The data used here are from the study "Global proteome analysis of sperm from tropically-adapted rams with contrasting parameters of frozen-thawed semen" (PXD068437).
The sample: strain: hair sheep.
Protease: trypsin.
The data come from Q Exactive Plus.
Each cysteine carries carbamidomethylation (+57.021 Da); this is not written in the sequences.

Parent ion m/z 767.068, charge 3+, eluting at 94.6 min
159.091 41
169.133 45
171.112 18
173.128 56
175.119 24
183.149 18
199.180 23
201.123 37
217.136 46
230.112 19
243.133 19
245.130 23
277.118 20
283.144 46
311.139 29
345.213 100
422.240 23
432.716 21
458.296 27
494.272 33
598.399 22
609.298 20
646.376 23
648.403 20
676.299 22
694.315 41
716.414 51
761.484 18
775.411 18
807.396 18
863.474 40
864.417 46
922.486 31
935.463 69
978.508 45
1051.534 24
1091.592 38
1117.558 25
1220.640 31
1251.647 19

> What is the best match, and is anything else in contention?
- EHLENALGAISLEFESTLPTK (high)

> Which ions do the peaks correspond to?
{"y3": 345.213, "b8^2+": 432.716, "y4": 458.296, "y6": 646.376, "b6-H2O": 676.299, "b6": 694.315, "y7": 775.411, "b7": 807.396, "b8": 864.417, "y8": 922.486, "b9": 935.463, "y9": 1051.534, "b11-H2O": 1117.558, "y11": 1251.647}

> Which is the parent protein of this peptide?
Dynein axonemal intermediate chain 2 (JEQ12_002403, A0A6P3TLF9), residues 312 to 332.